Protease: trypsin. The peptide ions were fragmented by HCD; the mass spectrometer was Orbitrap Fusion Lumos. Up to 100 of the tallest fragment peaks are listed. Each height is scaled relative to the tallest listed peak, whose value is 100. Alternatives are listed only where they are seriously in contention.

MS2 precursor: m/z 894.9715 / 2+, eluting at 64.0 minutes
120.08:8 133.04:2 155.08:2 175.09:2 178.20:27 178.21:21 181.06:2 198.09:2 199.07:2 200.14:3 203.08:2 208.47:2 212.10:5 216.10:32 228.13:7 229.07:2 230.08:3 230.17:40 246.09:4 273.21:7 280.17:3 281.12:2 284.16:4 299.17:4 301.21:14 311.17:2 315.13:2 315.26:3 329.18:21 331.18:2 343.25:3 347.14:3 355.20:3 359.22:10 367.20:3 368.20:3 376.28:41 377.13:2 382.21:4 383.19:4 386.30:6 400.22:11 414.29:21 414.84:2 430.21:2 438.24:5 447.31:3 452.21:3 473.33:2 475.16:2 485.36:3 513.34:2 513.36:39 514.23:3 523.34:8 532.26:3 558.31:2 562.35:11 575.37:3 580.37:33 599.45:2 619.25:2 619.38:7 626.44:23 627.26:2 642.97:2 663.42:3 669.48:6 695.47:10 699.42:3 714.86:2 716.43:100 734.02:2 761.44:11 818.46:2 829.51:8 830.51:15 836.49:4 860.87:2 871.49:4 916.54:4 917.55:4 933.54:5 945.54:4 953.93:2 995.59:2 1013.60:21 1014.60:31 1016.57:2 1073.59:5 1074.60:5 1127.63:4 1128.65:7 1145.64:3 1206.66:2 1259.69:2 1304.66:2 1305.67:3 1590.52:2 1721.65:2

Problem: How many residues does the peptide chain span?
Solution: It has 14 residues.

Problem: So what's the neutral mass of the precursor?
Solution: Multiplying (m/z − 1.00728) by 2 gives a neutral mass of 1787.928 Da.

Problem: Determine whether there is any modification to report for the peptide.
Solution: Yes, the peptide carries a TMT 6/10/11-plex tag on K14.

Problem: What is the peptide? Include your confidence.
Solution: {"TNLAMMNPSLPGWK[+229.1629]": "99%"}

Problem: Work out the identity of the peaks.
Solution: y1 at 376.28, y2 at 562.35, y3 at 619.38, y4 at 716.43, y5 at 829.51, y6 at 916.54, y7 at 1013.60, b2 at 216.10, b3 at 329.18, b4 at 400.22, y7-H2O at 995.59, b2-H2O at 198.09, b2-NH3 at 199.07, b3-H2O at 311.17, b4-H2O at 382.21, b4-NH3 at 383.19, b5-NH3 at 514.23, int. NLA at 299.17, int. SLPG at 355.20, int. MMN at 377.13, int. NLAM at 430.21, tag ion at 230.17, y6 M+1 at 917.55

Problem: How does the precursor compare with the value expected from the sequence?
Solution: The theoretical m/z is 894.9705, which gives an error of +1.1 ppm.

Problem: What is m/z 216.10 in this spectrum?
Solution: The ion b2 accounts for m/z 216.10: the first 2 residues (TN), charge 1+.

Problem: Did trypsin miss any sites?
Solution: None present.